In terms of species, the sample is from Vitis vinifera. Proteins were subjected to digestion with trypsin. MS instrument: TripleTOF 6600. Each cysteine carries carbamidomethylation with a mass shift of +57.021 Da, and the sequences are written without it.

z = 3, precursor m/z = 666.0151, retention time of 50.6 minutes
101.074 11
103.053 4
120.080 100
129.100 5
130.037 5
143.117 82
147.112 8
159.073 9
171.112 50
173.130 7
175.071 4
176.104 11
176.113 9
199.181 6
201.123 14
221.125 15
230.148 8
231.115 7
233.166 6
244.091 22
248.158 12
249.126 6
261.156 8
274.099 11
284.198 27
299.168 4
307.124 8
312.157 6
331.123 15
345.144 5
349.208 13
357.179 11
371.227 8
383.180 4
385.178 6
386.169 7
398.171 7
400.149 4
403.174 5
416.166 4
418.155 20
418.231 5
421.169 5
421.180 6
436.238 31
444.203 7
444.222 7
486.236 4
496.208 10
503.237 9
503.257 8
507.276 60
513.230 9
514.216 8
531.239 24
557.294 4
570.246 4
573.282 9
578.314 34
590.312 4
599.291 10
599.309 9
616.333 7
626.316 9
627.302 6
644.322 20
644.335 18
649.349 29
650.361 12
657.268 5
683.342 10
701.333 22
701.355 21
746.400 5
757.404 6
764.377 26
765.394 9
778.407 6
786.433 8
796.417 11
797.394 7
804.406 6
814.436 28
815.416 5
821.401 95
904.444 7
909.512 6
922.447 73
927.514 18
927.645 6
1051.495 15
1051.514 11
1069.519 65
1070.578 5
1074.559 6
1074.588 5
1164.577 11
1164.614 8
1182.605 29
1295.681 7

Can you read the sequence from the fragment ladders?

Converting the precursor at m/z 666.0151 (3+) to neutral mass gives 1995.023 Da.

y series read C-terminus first; origin at water plus a proton (19.018):
y1 147.112: +128.094 = K
y2 248.158: +101.046 = T
y3 349.208: +101.050 = T
y4 436.238: +87.030 = S
y5 507.276: +71.038 = A
y6 578.314: +71.038 = A
y7 649.349: +71.035 = A
y8 764.377: +115.028 = D
y9 821.401: +57.024 = G
y10 922.447: +101.046 = T
y11 1069.519: +147.072 = F
y12 1182.605: +113.086 = L/I
y13 1295.681: +113.076 = L/I
Remainder from the last y ion to MH+: 700.35 = a stretch that the mass alone does not identify

The b series goes from the N-terminus, and its starting value is a proton (1.007):
b2 171.112: +170.105 = possibly A + V, or G + L/I
b3 284.198: +113.086 = L/I
b4 371.227: +87.029 = S
b6 573.282: +202.055 = possibly D + S
b7 701.355: +128.073 = Q
b8 814.436: +113.081 = L/I
b9 927.514: +113.078 = L/I
b10 1074.588: +147.074 = F

These singly charged ions give only part of the sequence: (170.105 Da)LS(202.055 Da)QLLFTGDAAASTTK. L = Leu or Ile.

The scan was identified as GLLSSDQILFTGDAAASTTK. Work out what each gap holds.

170.105: GL, 170.106 by calculation
202.055: SD, 202.059 by calculation
Peptide mass: 1995.016 Da (calculated).

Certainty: high, 99%
Fragment annotation: 101.074: immonium Q; 120.080: immonium F; 129.100: y1-18; 143.117: a2; 147.112: y1; 159.073: TG internal; 171.112: b2; 173.130: LS-28 internal; 175.071: SS internal; 201.123: LS internal; 221.125: FT-28 internal; 230.148: y2-18; 231.115: FT-18 internal; 233.166: LF-28 internal; 244.091: DQ internal; 248.158: y2; 249.126: FT internal; 261.156: LF internal; 274.099: TGD internal; 284.198: b3; 331.123: SDQ internal; 345.144: TGDA internal; 349.208: y3; 357.179: DQI internal; 371.227: b4; 418.155: SSDQ internal; 418.231: y4-18; 421.169: FTGD internal; 436.238: y4; 444.203: SDQI internal; 507.276: y5; 573.282: b6; 578.314: y6; 649.349: y7; 650.361: y7 M+1; 683.342: b7-18; 701.355: b7; 764.377: y8; 786.433: a8; 796.417: b8-18; 797.394: b8-17; 804.406: y16-18^2; 814.436: b8; 821.401: y9; 904.444: y10-18; 909.512: b9-18; 922.447: y10; 927.514: b9; 1051.514: y11-18; 1069.519: y11; 1074.588: b10; 1164.577: y12-18; 1182.605: y12; 1295.681: y13